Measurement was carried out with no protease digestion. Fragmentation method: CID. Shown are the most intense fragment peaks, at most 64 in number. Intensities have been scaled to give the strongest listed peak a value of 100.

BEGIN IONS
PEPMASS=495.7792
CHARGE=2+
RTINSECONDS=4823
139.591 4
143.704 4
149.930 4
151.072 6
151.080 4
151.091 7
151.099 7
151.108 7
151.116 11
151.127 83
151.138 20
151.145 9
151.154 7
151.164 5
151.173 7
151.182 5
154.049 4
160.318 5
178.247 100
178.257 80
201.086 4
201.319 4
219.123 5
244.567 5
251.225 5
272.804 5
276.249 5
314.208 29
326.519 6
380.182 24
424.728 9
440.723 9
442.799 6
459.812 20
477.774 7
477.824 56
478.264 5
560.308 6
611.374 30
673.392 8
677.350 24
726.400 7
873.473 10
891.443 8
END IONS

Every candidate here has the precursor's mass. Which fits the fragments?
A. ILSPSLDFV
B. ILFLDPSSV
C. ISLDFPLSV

Option A: ILSPSLDFV.

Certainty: 0.99
Peak assignments:
314.21: b3
380.18: y3
611.37: b6
677.35: y6
726.40: b7
873.47: b8